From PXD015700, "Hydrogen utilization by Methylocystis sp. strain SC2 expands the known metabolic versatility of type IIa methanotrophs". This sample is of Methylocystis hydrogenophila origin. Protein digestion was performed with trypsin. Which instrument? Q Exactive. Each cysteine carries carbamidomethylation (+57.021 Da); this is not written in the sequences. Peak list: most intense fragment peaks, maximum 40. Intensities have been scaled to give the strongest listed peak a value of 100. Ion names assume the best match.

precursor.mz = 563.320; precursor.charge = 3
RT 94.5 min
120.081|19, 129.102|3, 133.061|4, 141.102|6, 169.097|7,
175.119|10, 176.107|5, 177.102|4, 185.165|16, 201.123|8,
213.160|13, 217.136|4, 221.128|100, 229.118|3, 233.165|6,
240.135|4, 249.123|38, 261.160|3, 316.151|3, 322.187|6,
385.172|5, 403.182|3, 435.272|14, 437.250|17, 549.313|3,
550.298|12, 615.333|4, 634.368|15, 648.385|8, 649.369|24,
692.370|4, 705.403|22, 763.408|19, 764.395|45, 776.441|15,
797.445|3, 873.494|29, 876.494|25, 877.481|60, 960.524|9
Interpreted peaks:
immonium F: 120.081
y1+: 175.119
a2+: 185.165
b2+: 213.160
int. PAA: 240.135
int. ISD: 316.151
y2+: 322.187
int. ISDS: 403.182
y3+: 435.272
y8++: 437.250
b6+: 615.333
y5+: 634.368
y6+: 705.403
y7+: 776.441
b8-H2O+: 797.445
y8+: 873.494
y9+: 960.524
Candidate sequences:
* VLISDSLSPAAAQIFR (0.90)
Calculated monoisotopic mass: 1686.9305 Da; Backbone bonds with an ion: 10 of 15; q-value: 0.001; Measured neutral mass: 1686.938 Da